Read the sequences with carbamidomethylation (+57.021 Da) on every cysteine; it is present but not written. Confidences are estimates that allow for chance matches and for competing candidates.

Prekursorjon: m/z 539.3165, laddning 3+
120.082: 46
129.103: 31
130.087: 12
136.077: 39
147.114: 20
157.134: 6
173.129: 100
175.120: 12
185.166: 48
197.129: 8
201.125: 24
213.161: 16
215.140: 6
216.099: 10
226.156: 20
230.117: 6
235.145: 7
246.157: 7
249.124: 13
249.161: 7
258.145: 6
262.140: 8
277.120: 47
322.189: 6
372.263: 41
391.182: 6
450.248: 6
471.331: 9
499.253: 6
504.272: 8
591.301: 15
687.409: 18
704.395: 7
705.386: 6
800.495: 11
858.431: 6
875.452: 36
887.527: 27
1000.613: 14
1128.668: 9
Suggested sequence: IVSSTGALSLSEVPKK
Est. probability: 0.99
Modified residues: none | Molecular formula: C71H126N18O24 | Theoretical neutral mass: 1614.9192 Da | Mass error: +5.2 ppm | Explained intensity: 36% | Bond coverage: 9 of 15 | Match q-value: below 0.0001 | Observed mass: 1614.928 Da
Assigned peaks:
m/z 147.114: y_1
m/z 372.263: y_3
m/z 471.331: y_4
m/z 687.409: y_6
m/z 800.495: y_7
m/z 887.527: y_8
m/z 1000.613: y_9
m/z 1128.668: y_11
m/z 213.161: b_2
m/z 129.103: y_1-18
m/z 130.087: y_1-17
m/z 185.166: a_2
m/z 230.117: internal TGA

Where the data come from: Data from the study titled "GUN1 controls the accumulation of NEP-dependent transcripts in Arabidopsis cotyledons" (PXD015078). The sample analysed here came from Arabidopsis thaliana. Conditions of this sample: strain: Col-0; genotype: wild type; material: seedlings (cotyledons); treatment: lincomycin; time: 6 days after sowing; extract: soluble protein fraction. For digestion, trypsin was used. The instrument used was Q Exactive.